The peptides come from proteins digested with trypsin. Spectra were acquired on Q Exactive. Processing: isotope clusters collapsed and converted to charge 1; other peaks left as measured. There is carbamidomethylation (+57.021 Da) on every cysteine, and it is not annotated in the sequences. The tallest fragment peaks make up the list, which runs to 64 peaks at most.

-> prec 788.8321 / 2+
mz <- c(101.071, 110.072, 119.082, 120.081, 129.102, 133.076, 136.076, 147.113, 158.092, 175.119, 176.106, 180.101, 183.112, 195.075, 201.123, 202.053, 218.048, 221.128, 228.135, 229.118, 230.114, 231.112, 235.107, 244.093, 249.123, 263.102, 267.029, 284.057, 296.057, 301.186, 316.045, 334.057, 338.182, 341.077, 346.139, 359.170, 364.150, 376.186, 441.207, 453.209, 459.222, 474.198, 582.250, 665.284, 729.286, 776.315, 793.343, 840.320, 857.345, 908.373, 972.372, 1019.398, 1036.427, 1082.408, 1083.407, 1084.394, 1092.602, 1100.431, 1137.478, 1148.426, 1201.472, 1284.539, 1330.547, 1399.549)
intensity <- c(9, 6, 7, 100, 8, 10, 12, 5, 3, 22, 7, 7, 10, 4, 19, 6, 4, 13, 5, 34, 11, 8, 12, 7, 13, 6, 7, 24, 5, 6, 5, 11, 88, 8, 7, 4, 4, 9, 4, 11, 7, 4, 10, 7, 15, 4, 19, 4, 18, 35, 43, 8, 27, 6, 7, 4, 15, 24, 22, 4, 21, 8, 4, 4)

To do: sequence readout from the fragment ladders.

Precursor neutral mass is 1575.650 Da (m/z 788.8321, charge state 2+).

y series from the C-terminal end, starting value H2O + H+ (19.018):
y1 175.119: +156.101 = R
y2 338.182: +163.063 = Y
y3 453.209: +115.027 = D
y4 582.250: +129.041 = E
y5 729.286: +147.036 = M(+15.99)
y6 857.345: +128.059 = Q
y7 972.372: +115.027 = D
y8 1100.431: +128.059 = Q
y9 1201.472: +101.041 = T
End of the y ladder to MH+: 375.18 = unidentified residues

From a start of one proton (1.007), the b ions read from the N-terminal end:
b2 229.118: +228.111 = a gap (could be D + L/I, or E + V, or M + P, in either order)
b3 376.186: +147.068 = F

Partial sequence: {228.111}FTQDQM[Oxidation]EDYR.

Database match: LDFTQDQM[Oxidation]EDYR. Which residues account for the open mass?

228.111 = LD (calculated 228.111)
Whole peptide: calculated 1575.651 Da, measured 1575.650.

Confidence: 99%
Assignments: 175.119 = y1 +R, 338.182 = y2 +Y, 453.209 = y3 +D, 582.250 = y4 +E, 729.286 = y5 +M[Oxidation], 857.345 = y6 +Q, 972.372 = y7 +D, 1100.431 = y8 +Q, 1201.472 = y9 +T, 229.118 = b2 +LD, 376.186 = b3 +F, 158.092 = y1-NH3, 665.284 = y5-CH4SO, 793.343 = y6-CH4SO, 840.320 = y6-NH3, 908.373 = y7-CH4SO, 1036.427 = y8-CH4SO, 1083.407 = y8-NH3, 1137.478 = y9-CH4SO, 1284.539 = y10-CH4SO, 1330.547 = y10-H2O, 459.222 = b4-H2O, 201.123 = a2, 221.128 = internal-FT-CO, 230.114 = internal-TQ, 231.112 = internal-FT-H2O, 235.107 = internal-DF-CO, 244.093 = internal-QD, 249.123 = internal-FT, 263.102 = internal-DF, 346.139 = internal-DFT-H2O, 364.150 = internal-DFT, 101.071 = imm(Q), 120.081 = imm(F), 136.076 = imm(Y)